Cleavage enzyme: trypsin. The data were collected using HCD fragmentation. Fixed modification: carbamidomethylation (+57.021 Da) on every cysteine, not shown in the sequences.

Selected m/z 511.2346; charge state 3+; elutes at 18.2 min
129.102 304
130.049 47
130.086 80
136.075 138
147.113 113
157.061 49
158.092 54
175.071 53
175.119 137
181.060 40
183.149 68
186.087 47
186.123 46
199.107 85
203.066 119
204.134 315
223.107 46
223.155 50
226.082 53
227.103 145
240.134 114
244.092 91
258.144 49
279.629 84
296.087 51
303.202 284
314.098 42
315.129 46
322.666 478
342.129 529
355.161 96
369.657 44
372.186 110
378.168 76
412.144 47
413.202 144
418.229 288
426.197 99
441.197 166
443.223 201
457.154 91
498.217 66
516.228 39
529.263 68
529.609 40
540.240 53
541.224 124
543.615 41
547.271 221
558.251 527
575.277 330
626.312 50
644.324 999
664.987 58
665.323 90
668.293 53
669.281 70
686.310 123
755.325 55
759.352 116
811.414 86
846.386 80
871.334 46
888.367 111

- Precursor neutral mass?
  From (m/z − 1.00728) × 3 we get 1530.682 Da.

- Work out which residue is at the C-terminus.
  K, that is, lysine.

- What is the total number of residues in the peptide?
  14 residues.

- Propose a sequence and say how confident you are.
  * KENADQSDPEDVGK - 99%

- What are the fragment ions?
  y1-H2O = 129.102 | y1-NH3 = 130.086 | y1 = 147.113 | internal-NA-CO = 158.092 | internal-SD-CO = 175.071 | internal-NA = 186.087 | y2-H2O = 186.123 | internal-PE-CO = 199.107 | internal-SD = 203.066 | y2 = 204.134 | internal-EN-H2O = 226.082 | internal-PE = 227.103 | b2-H2O = 240.134 | internal-EN = 244.092 | b2 = 258.144 | b5(2+) = 279.629 | y3 = 303.202 | internal-ENA = 315.129 | y6(2+) = 322.666 | internal-DPE = 342.129 | b3-NH3 = 355.161 | b3 = 372.186 | b7-H2O(2+) = 378.168 | y4 = 418.229 | b4-NH3 = 426.197 | internal-PEDV = 441.197 | b4 = 443.223 | internal-DPED = 457.154 | internal-PEDVG = 498.217 | y5-H2O = 529.263 | b5-H2O = 540.240 | b5-NH3 = 541.224 | y5 = 547.271 | b5 = 558.251 | y6-H2O = 626.312 | y6 = 644.324 | b6-H2O = 668.293 | b6-NH3 = 669.281 | b6 = 686.310 | b7-H2O = 755.325 | y7 = 759.352 | y8 = 846.386 | b8-NH3 = 871.334 | b8 = 888.367